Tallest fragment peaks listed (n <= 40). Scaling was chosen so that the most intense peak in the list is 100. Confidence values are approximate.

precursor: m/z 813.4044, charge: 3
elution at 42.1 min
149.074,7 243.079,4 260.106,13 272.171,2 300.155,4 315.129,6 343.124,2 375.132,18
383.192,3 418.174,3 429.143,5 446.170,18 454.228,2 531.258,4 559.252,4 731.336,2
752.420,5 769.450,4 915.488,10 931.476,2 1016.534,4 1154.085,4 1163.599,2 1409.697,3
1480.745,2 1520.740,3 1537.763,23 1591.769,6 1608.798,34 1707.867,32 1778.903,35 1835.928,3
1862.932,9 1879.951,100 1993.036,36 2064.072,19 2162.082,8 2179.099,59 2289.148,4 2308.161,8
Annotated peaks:
243.079 b2-17
260.106 b2
272.171 y2
300.155 DAI internal
315.129 QDA internal
375.132 b3
418.174 a4
429.143 b4-17
446.170 b4
531.258 a5
559.252 b5
731.336 b7
752.420 y6-17
769.450 y6
931.476 y18-18^2
1154.085 y22^2
1409.697 y12
1480.745 y13
1520.740 y14-17
1537.763 y14
1591.769 y15-17
1608.798 y15
1707.867 y16
1778.903 y17
1862.932 y18-17
1879.951 y18
1993.036 y19
2064.072 y20
2162.082 y21-17
2179.099 y21
2289.148 y22-18
Proposed peptide: MQDAITAVAGASSNTNHPMLRPR
How sure: very high, 99%
Modifications: none | Calculated mass: 2437.1954 Da | Share of listed intensity explained: 92% | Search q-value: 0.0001 | Measured neutral mass: 2437.191 Da | Order taken from the database: S12-H17, P18-R21, P22-R23

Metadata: Species of origin: Staphylococcus aureus. The study asks how host-mediated stress (acidic pH, neutrophils, murine abscesses) and antibiotic treatment promote antibiotic-tolerant persisters in Staphylococcus aureus. Proteomics of insoluble protein fractions was used to link protein aggregation with dormancy and regrowth. The sample: extract: insoluble protein fraction, trypsin digest. The protease used was trypsin. Measurements were performed with Q Exactive as the instrument.